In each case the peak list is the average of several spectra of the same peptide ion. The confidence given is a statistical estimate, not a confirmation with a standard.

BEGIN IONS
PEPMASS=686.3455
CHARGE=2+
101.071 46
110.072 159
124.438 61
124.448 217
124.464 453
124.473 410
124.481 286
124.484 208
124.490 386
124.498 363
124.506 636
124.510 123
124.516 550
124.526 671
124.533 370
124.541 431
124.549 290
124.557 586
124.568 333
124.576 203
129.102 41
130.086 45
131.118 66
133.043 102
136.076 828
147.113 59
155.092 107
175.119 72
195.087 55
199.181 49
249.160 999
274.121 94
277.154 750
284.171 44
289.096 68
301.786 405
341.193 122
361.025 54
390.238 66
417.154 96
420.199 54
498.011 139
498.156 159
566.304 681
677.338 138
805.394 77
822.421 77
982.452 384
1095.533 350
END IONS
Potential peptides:
1. YLLC[+57.0215]QQPQGHK | almost certain
Elemental formula: C60H94N18O17S; Intensity explained: 39%; Organism: Escherichia coli; Residues whose order the peaks leave open: Y1-L2, P7-Q8
Fragment matches: 101.071 [imm. Q]; 110.072 [imm. H]; 129.102 [y1-H2O]; 130.086 [y1-NH3]; 133.043 [imm. C(cam)]; 136.076 [imm. Y]; 147.113 [y1]; 249.160 [a2]; 277.154 [b2]; 284.171 [y2]; 341.193 [y3]; 390.238 [b3]; 417.154 [C[+57.0215]QQ internal]; 420.199 [PQGH internal]; 566.304 [y5]; 677.338 [p-H2O²⁺]; 805.394 [y7-NH3]; 822.421 [y7]; 982.452 [y8]; 1095.533 [y9]

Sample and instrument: Organism: Escherichia coli. Precursors were fragmented using HCD.